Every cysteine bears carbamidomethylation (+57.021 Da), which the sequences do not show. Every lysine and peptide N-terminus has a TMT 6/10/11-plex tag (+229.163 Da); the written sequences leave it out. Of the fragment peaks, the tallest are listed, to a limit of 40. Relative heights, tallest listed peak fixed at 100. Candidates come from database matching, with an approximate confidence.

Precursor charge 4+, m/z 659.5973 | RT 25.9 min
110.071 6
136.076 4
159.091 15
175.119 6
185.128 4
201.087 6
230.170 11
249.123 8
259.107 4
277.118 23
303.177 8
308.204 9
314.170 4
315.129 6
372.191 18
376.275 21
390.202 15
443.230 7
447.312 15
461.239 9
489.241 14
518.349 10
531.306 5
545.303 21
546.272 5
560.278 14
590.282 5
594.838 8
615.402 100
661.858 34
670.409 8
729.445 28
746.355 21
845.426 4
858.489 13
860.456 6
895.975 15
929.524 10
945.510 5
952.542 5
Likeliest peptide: SNDQQYKPATQAVWAGEQR
Certainty: 99%
PTMs: only the fixed ones
Chemical formula: C109[13C]8H181N31[15N]2O36
Theoretical neutral mass: 2634.3556 Da
Precursor mass error: +1.7 ppm
Intensity explained: 32%
Bonds covered: 9 of 18
Neutral mass: 2634.360 Da
Order not fixed by the main ion series: S1-D3, Q4-K7, P8-Q11, G16-E17
Marked peaks:
110.071 6 unknown
136.076 4 imm Y
159.091 15 imm W
175.119 6 y1
185.128 4 unknown
201.087 6 unknown
230.170 11 cleaved tag
249.123 8 unknown
259.107 4 unknown
277.118 23 unknown
303.177 8 y2
308.204 9 unknown
314.170 4 unknown
315.129 6 internal GEQ
372.191 18 unknown
376.275 21 unknown
390.202 15 unknown
443.230 7 unknown
447.312 15 unknown
461.239 9 unknown
489.241 14 y4
518.349 10 unknown
531.306 5 unknown
545.303 21 unknown
546.272 5 b3
560.278 14 y5
590.282 5 unknown
594.838 8 unknown
615.402 100 unknown
661.858 34 b7^2+
670.409 8 unknown
729.445 28 unknown
746.355 21 y6
845.426 4 y7
858.489 13 unknown
860.456 6 b11^2+
895.975 15 b12^2+
929.524 10 unknown
945.510 5 b13^2+
952.542 5 unknown

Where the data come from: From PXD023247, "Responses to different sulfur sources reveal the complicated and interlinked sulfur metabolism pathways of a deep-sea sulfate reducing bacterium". The sample was taken from Oceanidesulfovibrio marinus. The sample was digested using trypsin. Acquisition: HCD on Q Exactive Plus.